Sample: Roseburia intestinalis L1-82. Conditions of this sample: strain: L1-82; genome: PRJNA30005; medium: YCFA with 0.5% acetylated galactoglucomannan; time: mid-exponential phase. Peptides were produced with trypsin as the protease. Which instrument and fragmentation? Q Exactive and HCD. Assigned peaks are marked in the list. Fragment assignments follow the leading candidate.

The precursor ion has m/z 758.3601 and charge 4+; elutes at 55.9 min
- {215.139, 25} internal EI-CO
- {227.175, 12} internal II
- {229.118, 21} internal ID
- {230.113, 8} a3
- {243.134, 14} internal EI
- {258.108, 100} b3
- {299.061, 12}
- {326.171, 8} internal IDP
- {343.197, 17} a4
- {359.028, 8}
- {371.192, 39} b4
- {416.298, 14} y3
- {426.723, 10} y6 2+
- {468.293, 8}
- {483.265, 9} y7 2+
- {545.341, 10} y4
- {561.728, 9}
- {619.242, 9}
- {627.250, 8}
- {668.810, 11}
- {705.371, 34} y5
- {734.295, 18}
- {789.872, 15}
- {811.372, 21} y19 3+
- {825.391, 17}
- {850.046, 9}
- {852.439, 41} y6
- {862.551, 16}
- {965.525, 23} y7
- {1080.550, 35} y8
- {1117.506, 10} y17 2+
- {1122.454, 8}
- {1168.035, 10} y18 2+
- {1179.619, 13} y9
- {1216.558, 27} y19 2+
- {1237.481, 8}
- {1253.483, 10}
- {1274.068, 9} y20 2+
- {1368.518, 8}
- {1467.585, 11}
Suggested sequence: GAEIIDPTNYDRMDEMVDLFC[Carbamidomethyl]ELRK
How sure: 99%
Formula: C129H204N34O44S3 | Monoisotopic mass: 3029.3933 Da | Precursor error: +5.9 ppm | Matched intensity: 73% | Backbone bonds with an ion: 13 of 24 | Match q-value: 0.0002 | Source protein: Phosphate acetyltransferase (pta, C7GFE6) | Precursor neutral mass: 3029.411 Da | Order taken from the database: G1-E3, N9-M16, L23-K25